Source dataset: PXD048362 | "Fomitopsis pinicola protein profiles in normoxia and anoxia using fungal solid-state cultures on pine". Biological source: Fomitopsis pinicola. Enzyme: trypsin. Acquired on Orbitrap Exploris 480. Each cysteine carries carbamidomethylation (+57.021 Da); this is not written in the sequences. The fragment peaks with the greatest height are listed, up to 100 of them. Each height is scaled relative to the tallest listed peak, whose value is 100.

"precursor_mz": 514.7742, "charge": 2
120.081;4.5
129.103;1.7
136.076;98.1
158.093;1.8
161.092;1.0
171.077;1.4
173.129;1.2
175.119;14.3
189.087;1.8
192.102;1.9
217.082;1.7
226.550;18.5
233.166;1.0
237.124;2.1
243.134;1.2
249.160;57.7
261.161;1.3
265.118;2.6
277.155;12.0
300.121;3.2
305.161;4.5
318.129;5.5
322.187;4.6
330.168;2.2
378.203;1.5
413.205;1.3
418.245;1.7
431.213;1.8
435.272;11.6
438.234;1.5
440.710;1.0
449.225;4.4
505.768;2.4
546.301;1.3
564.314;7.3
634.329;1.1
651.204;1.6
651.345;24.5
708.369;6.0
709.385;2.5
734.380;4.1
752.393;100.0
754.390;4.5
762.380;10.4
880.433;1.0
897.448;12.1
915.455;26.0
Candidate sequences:
#1 LYTSELFR - 99%
PTMs: none
Chemical formula: C48H73N11O14
Bonds covered: 7 of 7
Protein match: Probable quinone oxidoreductase (FOMPIDRAFT_120340, S8DXX7)
Measured neutral mass: 1027.534 Da
Stretches of unproven order: none
Peak identities: 175.119 y1, 322.187 y2, 435.272 y3, 564.314 y4, 651.345 y5, 752.393 y6, 915.455 y7, 277.155 b2, 378.203 b3, 158.093 y1-NH3, 305.161 y2-NH3, 418.245 y3-NH3, 546.301 y4-H2O, 734.380 y6-H2O, 897.448 y7-H2O, 449.225 y7-H2O++, 249.160 a2, 505.768 precursor-H2O++, 161.092 TS-CO internal, 171.077 TS-H2O internal, 189.087 TS internal, 217.082 SE internal, 233.166 LF-CO internal, 237.124 YT-CO internal, 243.134 EL internal, 261.161 LF internal, 265.118 YT internal, 300.121 TSE-H2O internal, 318.129 TSE internal, 330.168 SEL internal, 431.213 TSEL internal, 120.081 imm(F), 136.076 imm(Y)